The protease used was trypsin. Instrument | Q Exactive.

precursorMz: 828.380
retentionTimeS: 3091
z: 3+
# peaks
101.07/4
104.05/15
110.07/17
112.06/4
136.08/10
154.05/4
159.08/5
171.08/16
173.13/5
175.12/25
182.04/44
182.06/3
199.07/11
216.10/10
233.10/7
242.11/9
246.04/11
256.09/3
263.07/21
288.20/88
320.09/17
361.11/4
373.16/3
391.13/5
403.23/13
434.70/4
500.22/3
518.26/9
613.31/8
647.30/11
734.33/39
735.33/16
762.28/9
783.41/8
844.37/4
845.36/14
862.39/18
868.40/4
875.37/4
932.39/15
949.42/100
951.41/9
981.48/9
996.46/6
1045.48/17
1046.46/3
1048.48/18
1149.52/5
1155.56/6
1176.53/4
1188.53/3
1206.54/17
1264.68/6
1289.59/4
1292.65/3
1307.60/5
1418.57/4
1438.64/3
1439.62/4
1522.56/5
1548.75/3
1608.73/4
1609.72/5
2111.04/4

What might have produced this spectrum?
DM(ox)GAAYHIGIMTGTVSQSEDDLR
Assignment confidence: secure

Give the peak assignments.
101.07 imm Q; 104.05 imm M; 110.07 imm H; 136.08 imm Y; 159.08 int(TG); 175.12 y1; 199.07 b2-64; 216.10 int(SQ); 233.10 int(MT); 256.09 b3-64; 263.07 b2; 288.20 y2; 320.09 b3; 391.13 b4; 403.23 y3; 518.26 y4; 647.30 y5; 734.33 y6; 762.28 b7; 844.37 y7-18; 845.36 y7-17; 862.39 y7; 868.40 b9-64; 875.37 b8; 932.39 b9; 949.42 y8; 981.48 b10-64; 1045.48 b10; 1048.48 y9; 1149.52 y10; 1176.53 b11; 1188.53 y11-18; 1206.54 y11; 1289.59 y12-18; 1307.60 y12; 1438.64 y13; 1608.73 y15

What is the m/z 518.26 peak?
m/z 518.26 is y4: the last 4 residues (DDLR), charge 1+.

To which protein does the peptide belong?
Lipoprotein (TPE_2481, S6A1W7, Treponema pedis), residues 35 to 57.